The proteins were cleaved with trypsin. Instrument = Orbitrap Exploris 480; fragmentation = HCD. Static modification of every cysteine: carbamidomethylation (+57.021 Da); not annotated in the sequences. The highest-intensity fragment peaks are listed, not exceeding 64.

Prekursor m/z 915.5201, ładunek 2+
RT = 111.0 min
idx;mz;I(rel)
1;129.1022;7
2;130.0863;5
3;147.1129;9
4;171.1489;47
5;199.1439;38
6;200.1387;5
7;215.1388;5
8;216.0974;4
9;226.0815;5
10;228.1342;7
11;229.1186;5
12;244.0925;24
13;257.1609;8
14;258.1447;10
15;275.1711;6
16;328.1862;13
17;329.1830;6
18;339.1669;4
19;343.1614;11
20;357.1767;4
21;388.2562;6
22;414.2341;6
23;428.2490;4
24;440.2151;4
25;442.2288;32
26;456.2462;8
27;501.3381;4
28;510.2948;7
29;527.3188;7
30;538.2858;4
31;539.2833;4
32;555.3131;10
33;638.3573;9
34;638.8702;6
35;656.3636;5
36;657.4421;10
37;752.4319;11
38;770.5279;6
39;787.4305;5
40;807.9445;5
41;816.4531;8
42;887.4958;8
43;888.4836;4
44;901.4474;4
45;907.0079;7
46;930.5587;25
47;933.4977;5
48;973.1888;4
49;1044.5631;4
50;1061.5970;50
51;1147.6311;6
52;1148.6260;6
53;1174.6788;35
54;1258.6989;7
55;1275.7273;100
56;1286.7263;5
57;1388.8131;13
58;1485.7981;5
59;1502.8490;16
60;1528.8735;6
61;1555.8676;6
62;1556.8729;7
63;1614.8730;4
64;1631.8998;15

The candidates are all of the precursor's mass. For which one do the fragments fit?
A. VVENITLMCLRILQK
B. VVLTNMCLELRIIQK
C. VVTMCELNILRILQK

The answer is A.

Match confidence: firm
Annotated peaks:
1275.7273 → y10+
1061.5970 → y8+
171.1489 → a2+
199.1439 → b2+
1174.6788 → y9+
442.2288 → b4+
930.5587 → y7+
244.0925 → internal EN
1502.8490 → y12+
1631.8998 → y13+
1388.8131 → y11+
328.1862 → b3+
343.1614 → internal VEN
657.4421 → y5+
555.3131 → b5+
258.1447 → y2-NH3+
147.1129 → y1+
456.2462 → internal VENI
816.4531 → y13++
257.1609 → y2-H2O+
228.1342 → internal NI
1556.8729 → b13+ isotope
527.3188 → a5+
1258.6989 → y10-NH3+
129.1022 → y1-H2O+
907.0079 → prec-NH3++
388.2562 → y3+
275.1711 → y2+
329.1830 → internal NIT
414.2341 → a4+
1555.8676 → b13+
770.5279 → y6+
200.1387 → internal NI-CO
130.0863 → y1-NH3+
215.1388 → internal IT
656.3636 → b6+
226.0815 → internal EN-H2O
807.9445 → y13-NH3++
229.1186 → internal VE
1614.8730 → y13-NH3+
357.1767 → internal ENI
339.1669 → internal ENI-H2O
538.2858 → b5-NH3+
216.0974 → internal EN-CO
501.3381 → y4+
1044.5631 → y8-NH3+